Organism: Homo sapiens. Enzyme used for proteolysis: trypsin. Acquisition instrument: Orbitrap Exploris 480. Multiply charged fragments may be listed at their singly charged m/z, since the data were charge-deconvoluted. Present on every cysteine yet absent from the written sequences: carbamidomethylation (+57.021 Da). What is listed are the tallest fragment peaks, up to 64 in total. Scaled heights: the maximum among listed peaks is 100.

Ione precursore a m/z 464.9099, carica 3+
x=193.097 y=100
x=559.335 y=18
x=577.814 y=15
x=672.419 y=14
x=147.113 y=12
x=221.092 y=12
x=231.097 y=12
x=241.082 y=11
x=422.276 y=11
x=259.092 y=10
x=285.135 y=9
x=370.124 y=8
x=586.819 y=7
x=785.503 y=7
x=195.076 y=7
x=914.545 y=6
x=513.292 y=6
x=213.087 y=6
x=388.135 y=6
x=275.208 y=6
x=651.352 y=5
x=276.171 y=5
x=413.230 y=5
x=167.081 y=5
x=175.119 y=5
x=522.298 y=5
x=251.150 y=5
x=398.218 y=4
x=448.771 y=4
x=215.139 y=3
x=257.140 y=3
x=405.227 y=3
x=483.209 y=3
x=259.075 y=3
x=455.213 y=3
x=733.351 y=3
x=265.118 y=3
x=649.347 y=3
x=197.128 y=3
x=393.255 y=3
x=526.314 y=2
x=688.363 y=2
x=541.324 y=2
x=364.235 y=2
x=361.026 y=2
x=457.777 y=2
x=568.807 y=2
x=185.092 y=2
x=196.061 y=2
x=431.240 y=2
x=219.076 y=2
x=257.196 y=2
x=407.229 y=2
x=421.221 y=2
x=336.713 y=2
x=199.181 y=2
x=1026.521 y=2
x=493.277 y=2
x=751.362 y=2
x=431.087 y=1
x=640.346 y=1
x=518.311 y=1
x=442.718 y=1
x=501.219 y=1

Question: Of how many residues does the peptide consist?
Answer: Length: 11 residues.

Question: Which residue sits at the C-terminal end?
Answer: Residue: lysine (K).

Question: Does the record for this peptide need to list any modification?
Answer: No modifications to list.

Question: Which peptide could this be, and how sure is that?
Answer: GYEEEIIHFKK
ID confidence: very high, 99%

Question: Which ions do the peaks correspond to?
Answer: {"147.113": "y1", "193.097": "a2", "221.092": "b2", "231.097": "internal-EE-CO", "241.082": "internal-EE-H2O", "251.150": "internal-IH", "257.140": "internal-HF-CO", "257.196": "y2-H2O", "259.092": "internal-EE", "275.208": "y2", "276.171": "internal-FK", "285.135": "internal-HF", "336.713": "y5^2+", "364.235": "internal-IIH", "370.124": "internal-EEE-H2O", "388.135": "internal-EEE", "393.255": "y6^2+", "398.218": "internal-IHF", "413.230": "internal-HFK", "422.276": "y3", "448.771": "y7-H2O^2+", "457.777": "y7^2+", "493.277": "internal-EIIH", "501.219": "internal-EEEI", "513.292": "y8-H2O^2+", "522.298": "y8^2+", "526.314": "internal-IHFK", "541.324": "y4-H2O", "559.335": "y4", "577.814": "y9-H2O^2+", "586.819": "y9^2+", "672.419": "y5", "785.503": "y6", "914.545": "y7"}

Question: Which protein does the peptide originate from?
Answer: DNA repair protein RAD50 (RAD50, Q92878), residues 1080 to 1090.